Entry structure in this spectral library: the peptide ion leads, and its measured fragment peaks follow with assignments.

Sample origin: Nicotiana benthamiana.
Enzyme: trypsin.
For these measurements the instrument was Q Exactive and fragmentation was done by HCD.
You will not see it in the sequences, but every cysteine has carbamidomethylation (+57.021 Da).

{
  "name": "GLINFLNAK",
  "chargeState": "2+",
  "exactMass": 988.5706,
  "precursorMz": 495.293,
  "peakList": [[157.133,157],[159.091,244],[171.112,342,"b2"],[175.118,522],[177.102,120],[183.113,221],[183.149,252],[187.107,231],[187.144,193],[187.983,96],[197.127,172],[199.180,757],[200.138,133,"y2-H2O"],[201.123,182,"y2-NH3"],[205.097,113],[207.112,455],[211.144,194],[215.138,416],[217.133,175],[219.148,401],[227.175,414],[228.134,249],[229.117,121],[233.165,186],[235.107,297],[244.165,135],[261.160,104],[262.119,197],[262.145,113],[270.072,265],[271.144,108],[292.142,135],[308.675,284],[332.193,221,"y3"],[355.163,126],[360.152,109],[368.153,182],[375.202,223],[378.359,115],[378.712,111],[383.158,153],[445.279,293,"y4"],[446.277,193],[452.871,124],[455.785,129],[456.285,130],[466.258,295],[470.243,164],[477.000,142],[484.247,163],[488.255,180],[513.793,169],[514.781,139],[519.292,356],[570.341,243],[592.344,305,"y5"],[598.345,142],[607.322,114],[616.345,999],[626.881,257],[628.411,173],[635.316,207],[684.406,219],[684.899,118],[689.361,138,"y6-NH3"],[706.387,816,"y6"],[711.450,137],[740.441,176],[763.417,242],[775.425,131],[793.458,214],[798.424,202],[819.476,344,"y7"],[888.461,347],[1000.520,144]]
}
Reliability: 99%